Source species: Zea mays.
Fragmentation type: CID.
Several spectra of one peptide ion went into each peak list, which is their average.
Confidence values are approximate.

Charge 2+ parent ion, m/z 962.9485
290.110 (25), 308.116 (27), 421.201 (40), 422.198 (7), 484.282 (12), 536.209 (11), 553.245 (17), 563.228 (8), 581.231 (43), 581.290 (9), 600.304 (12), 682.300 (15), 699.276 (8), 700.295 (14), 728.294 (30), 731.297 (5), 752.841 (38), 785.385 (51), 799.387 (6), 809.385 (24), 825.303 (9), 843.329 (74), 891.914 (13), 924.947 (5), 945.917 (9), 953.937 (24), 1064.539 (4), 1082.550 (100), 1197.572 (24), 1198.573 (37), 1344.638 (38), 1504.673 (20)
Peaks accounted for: {"484.28": "y4", "785.39": "y6 +WD", "1082.55": "y9 +PSI", "1197.57": "y10 +D", "1344.64": "y11 +F", "1504.67": "y12 +C[+57.0215]", "752.84": "y12++", "809.39": "y13++ +I", "308.12": "b3 +GSY", "421.20": "b4 +I", "581.23": "b5 +C[+57.0215]", "728.29": "b6 +F", "843.33": "b7 +D", "581.29": "y5-H2O", "1064.54": "y9-H2O", "290.11": "b3-H2O", "563.23": "b5-H2O", "825.30": "b7-H2O", "553.25": "a5", "700.30": "a6", "953.94": "p-H2O++", "536.21": "internal IC[+57.0215]FD", "422.20": "b4 M+1"}
Likeliest peptide: GSYIC[+57.0215]FDPSIWDTVHK (highly likely)
Modified residues: carbamidomethylation on C5
Formula: C88H125N21O26S
Monoisotopic mass: 1923.8825 Da
Backbone bonds with an ion: 7 of 15
Stretches of unproven order: G1-Y3, P8-I10, W11-D12, T13-K16